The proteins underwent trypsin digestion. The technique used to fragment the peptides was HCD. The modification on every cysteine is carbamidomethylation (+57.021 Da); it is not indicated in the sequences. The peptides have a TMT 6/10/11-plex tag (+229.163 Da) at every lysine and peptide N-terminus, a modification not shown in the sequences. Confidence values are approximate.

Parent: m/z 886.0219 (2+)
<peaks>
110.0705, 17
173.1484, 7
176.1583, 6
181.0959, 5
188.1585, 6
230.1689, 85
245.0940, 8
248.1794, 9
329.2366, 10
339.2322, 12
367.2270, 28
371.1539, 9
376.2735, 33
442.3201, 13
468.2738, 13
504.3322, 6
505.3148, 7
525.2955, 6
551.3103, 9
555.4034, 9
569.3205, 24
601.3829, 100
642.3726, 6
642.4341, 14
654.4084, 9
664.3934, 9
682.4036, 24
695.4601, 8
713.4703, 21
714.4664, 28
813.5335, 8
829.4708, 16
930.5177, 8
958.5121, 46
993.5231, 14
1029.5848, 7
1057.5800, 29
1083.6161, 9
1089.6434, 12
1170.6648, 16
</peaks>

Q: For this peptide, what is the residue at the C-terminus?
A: Lysine (K).

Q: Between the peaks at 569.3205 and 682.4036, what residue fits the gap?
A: The difference is 113.0831, which corresponds to leucine or isoleucine (L/I), residue mass 113.0841.

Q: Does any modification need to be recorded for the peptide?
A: Negative.

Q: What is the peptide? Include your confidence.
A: HTTIFEVLPQK [99%]

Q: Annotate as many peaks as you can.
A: y1+ = 376.2735, y2+ = 504.3322, y3+ = 601.3829, y4+ = 714.4664, y5+ = 813.5335, y7+ = 1089.6434, b1+ = 367.2270, b2+ = 468.2738, b3+ = 569.3205, b4+ = 682.4036, b5+ = 829.4708, b6+ = 958.5121, b7+ = 1057.5800, b8+ = 1170.6648, b3-H2O+ = 551.3103, b4-H2O+ = 664.3934, a1+ = 339.2322, a4+ = 654.4084, a6+ = 930.5177, a7+ = 1029.5848, imm(H) = 110.0705, cleaved tag = 230.1689

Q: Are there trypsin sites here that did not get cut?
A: Count: 0.

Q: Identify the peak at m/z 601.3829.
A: For m/z 601.3829, the assignment is y3+: the last 3 residues (PQK), charge 1+.

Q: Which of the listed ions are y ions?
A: y1, y2, y3, y4, y5 and y7.

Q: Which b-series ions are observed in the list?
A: b1, b2, b3, b4, b5, b6, b7 and b8.